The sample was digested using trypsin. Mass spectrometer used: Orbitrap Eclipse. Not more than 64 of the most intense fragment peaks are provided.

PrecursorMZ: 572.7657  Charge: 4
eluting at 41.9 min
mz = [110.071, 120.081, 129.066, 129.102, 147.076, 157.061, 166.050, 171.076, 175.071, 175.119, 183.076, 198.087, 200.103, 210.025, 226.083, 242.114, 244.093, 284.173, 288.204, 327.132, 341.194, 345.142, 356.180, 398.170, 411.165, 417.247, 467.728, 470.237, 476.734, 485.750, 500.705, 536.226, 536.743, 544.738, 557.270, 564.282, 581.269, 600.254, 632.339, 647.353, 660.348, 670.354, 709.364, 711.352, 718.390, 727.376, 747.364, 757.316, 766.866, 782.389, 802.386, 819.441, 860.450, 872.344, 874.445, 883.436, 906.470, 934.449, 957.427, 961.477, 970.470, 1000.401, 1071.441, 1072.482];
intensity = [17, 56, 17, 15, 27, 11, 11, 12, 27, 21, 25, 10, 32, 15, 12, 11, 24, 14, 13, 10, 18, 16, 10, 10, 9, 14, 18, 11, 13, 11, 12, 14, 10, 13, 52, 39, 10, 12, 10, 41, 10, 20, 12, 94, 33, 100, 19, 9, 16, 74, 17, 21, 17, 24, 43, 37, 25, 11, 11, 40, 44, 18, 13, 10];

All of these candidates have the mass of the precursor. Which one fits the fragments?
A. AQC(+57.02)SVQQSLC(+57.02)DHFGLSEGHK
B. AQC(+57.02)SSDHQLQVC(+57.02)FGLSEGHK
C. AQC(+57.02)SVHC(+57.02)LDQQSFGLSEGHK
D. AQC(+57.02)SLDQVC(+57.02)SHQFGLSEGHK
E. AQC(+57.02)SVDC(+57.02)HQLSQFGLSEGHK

C: AQC(+57.02)SVHC(+57.02)LDQQSFGLSEGHK.

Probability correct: 90%
Ions assigned: {"immonium H": 110.071, "immonium F": 120.081, "y1-18": 129.102, "b2-17": 183.076, "b2": 200.103, "y2": 284.173, "y3": 341.194, "internal SEGH": 411.165, "y4": 470.237, "b9^2": 536.226, "y5": 557.270, "b10^2": 600.254, "y6": 670.354, "y7-18": 709.364, "y7": 727.376, "y8": 874.445, "y9": 961.477, "b9": 1071.441}